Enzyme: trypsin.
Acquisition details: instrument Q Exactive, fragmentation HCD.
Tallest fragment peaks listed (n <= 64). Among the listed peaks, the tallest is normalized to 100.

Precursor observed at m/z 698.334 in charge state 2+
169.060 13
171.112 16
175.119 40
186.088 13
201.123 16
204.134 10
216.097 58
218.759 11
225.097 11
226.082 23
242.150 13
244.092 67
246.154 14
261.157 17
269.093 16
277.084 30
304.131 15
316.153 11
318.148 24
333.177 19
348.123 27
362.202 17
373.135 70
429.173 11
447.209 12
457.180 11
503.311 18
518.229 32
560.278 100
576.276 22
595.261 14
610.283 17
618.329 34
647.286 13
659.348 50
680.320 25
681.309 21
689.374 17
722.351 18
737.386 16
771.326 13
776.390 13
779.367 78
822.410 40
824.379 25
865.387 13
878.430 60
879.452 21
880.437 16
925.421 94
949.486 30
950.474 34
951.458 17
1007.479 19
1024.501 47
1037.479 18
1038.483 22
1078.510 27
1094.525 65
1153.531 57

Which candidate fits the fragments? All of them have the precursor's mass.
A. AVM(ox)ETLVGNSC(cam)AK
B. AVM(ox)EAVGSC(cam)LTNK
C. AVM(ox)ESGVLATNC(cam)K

The answer is B. Count of matched b and y ions: 4 for A, 10 for B and 4 for C.

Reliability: 99%
Peak assignments: {"b2": 171.112, "y2": 261.157, "b3": 318.148, "y3": 362.202, "b4-H2O": 429.173, "b5": 518.229, "y6": 722.351, "y7": 779.367, "y8": 878.430, "y9": 949.486, "y10": 1078.510}